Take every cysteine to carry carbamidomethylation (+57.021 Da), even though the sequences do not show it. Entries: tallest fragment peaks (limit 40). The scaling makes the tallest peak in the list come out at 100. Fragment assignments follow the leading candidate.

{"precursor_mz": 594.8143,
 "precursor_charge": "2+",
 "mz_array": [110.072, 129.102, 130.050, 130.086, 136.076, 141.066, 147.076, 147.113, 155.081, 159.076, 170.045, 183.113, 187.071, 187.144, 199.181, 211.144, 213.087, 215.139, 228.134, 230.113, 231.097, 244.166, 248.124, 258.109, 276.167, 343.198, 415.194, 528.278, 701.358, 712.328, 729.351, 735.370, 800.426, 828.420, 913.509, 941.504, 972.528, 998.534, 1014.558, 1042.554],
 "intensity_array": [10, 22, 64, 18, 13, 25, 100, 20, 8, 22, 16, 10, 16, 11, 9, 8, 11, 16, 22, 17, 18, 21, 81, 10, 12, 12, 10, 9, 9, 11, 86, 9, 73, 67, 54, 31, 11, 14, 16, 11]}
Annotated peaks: y1 +Q at 147.076, y2 +T at 248.124, b3 +REE at 415.194, b4 +L at 528.278, b6 +SN at 729.351, b7 +V at 828.420, b8 +L at 941.504, b9 +T at 1042.554, y1-NH3 at 130.050, y2-H2O at 230.113, y2-NH3 at 231.097, y3-H2O at 343.198, b6-NH3 at 712.328, a6 at 701.358, a7 at 800.426, a8 at 913.509, a9 at 1014.558, int LT-CO at 187.144, int LT at 215.139
Best match: REELSNVLTQ
Certainty: firm
Molecular formula: C49H85N15O19
Calculated mass: 1187.6146 Da
Explained intensity: 69%
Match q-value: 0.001
Precursor neutral mass: 1187.614 Da
Termini: one end was not made by the enzyme
Order taken from the database: R1-E3, S5-N6

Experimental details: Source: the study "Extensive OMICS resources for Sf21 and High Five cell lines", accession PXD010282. The study's record names Spodoptera frugiperda and Trichoplusia ni. Recorded for this sample: strain: Sf21; material: cells; extract: tryptic peptides, high pH reversed-phase prefractionated; method: MaxQuant Andromeda peak list, HCD FTMS. The protein sample was treated with trypsin for digestion. The peak lists were processed by MaxQuant, which moves fragments of known charge to their 1+ m/z.